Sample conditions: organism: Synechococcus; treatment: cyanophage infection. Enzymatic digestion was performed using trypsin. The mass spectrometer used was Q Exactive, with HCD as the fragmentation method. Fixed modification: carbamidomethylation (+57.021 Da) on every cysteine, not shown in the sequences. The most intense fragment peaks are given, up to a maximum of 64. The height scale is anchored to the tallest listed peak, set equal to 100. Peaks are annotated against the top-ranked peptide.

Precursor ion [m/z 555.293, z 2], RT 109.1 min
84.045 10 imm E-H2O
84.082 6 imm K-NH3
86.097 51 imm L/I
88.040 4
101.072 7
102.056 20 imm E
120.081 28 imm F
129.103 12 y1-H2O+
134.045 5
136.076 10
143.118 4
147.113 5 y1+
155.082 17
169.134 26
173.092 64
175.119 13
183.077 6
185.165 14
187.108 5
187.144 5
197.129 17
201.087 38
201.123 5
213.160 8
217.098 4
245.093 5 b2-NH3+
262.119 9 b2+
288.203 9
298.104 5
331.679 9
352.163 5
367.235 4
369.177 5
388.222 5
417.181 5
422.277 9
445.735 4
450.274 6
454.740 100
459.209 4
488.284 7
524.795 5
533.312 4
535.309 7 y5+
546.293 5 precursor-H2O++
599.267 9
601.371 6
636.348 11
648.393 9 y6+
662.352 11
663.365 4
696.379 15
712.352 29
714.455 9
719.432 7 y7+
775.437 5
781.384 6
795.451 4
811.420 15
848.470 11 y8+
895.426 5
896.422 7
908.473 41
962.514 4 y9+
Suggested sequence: FNEALSSTLK
Probability correct: 90%
Formula: C49H80N12O17
Intensity explained: 23%
Backbone bonds with an ion: 6 of 9
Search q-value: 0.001
Precursor neutral mass: 1108.571 Da